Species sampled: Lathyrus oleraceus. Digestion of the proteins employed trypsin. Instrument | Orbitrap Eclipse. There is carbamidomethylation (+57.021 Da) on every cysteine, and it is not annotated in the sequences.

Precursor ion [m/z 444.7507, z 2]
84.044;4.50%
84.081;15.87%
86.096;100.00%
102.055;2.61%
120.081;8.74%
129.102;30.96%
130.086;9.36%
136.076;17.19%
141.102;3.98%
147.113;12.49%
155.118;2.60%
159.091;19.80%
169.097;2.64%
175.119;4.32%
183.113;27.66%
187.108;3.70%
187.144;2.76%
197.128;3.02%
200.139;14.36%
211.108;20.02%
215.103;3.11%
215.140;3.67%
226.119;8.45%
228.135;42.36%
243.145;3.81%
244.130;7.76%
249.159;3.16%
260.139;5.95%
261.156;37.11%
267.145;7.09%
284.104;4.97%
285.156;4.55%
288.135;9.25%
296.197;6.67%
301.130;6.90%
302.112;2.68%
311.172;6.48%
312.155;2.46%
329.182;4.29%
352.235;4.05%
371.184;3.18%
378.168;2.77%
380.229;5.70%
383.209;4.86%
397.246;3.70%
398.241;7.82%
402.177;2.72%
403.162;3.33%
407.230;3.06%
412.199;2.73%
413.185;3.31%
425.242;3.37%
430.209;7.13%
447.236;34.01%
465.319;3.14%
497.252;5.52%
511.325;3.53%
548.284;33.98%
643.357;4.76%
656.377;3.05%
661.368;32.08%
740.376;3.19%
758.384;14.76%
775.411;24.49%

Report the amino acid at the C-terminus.
That is lysine (K).

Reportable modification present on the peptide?
No, none.

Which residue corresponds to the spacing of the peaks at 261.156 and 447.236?
With a residue mass of 186.079, tryptophan (W) matches the gap of 186.080.

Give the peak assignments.
m/z 147.113: y1 +K
m/z 261.156: y2 +N
m/z 447.236: y3 +W
m/z 548.284: y4 +T
m/z 661.368: y5 +L
m/z 775.411: y6 +N
m/z 228.135: b2 +LN
m/z 129.102: y1-H2O
m/z 130.086: y1-NH3
m/z 243.145: y2-H2O
m/z 244.130: y2-NH3
m/z 430.209: y3-NH3
m/z 643.357: y5-H2O
m/z 758.384: y6-NH3
m/z 211.108: b2-NH3
m/z 425.242: b4-NH3
m/z 200.139: a2
m/z 187.144: internal LT-CO
m/z 197.128: internal LT-H2O
m/z 215.140: internal LT
m/z 260.139: internal TW-CO
m/z 288.135: internal TW
m/z 301.130: internal WN
m/z 311.172: internal NLT-H2O
m/z 329.182: internal NLT
m/z 402.177: internal TWN
m/z 84.081: immonium K-NH3
m/z 86.096: immonium L/I
m/z 159.091: immonium W

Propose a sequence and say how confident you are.
LNLTWNK
Probability correct: 99%
Lower-ranked matches: none close

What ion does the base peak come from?
m/z 86.096 is labelled immonium L/I, which refers to the immonium ion of leucine or isoleucine.